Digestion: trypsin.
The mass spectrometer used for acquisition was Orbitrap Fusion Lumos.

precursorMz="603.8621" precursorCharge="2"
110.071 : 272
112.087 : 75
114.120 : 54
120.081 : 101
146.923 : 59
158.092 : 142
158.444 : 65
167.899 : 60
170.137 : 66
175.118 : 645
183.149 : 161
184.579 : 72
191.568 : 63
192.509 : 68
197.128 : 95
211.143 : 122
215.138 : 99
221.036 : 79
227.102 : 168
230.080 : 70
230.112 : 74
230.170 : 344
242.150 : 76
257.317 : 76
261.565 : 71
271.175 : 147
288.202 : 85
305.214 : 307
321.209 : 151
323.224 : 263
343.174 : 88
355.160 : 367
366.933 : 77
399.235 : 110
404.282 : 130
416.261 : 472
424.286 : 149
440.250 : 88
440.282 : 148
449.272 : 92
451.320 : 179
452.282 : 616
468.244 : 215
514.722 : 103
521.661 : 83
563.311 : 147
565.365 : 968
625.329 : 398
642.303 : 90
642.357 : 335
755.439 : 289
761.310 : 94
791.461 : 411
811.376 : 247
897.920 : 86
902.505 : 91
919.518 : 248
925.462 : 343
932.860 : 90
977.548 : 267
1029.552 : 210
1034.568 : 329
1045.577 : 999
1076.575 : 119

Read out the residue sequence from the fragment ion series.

Given a precursor m/z of 603.8621 and a charge of 2+, the neutral mass equals 1205.710 Da.

y series, reading in from the C-terminus, initial value water plus a proton (19.018):
y1 175.118: +156.100 = R
y2 288.202: +113.084 = L/I
y3 416.261: +128.059 = Q
y5 642.357: +226.096 = tentatively E + P, order unknown
y6 755.439: +113.082 = L/I
The gap from the last y ion to the whole peptide (MH+) is 451.28, which corresponds to F with the terminal +304.21

b ions: N-terminus first, starting mass one proton (1.007):
b1 452.282: +451.275 = F with the terminal +304.21
b2 565.365: +113.083 = L/I
b4 791.461: +226.096 = tentatively E + P, order unknown
b5 919.518: +128.057 = Q
Remaining mass between the last b ion and MH+ - H2O: 269.19 = tentatively L/I + R, order unknown

Together the steps give (tmtpro)-FL[226.096]QLR, with each open stretch written as its mass. Each L may be isoleucine.

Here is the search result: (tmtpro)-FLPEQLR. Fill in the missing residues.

226.096: PE, 226.095 by calculation
The peptide's calculated mass is 1205.709 Da.

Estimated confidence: high, 95%
Ions assigned: [(175.118, "y1"), (288.202, "y2"), (416.261, "y3"), (642.357, "y5"), (755.439, "y6"), (452.282, "b1"), (565.365, "b2"), (791.461, "b4"), (919.518, "b5"), (158.092, "y1-NH3"), (271.175, "y2-NH3"), (399.235, "y3-NH3"), (625.329, "y5-NH3"), (424.286, "a1"), (183.149, "int. LP-CO"), (211.143, "int. LP"), (227.102, "int. PE"), (242.150, "int. QL"), (355.160, "int. PEQ"), (468.244, "int. LPEQ"), (112.087, "imm(R-NH3)"), (120.081, "imm(F)"), (305.214, "tag ion")]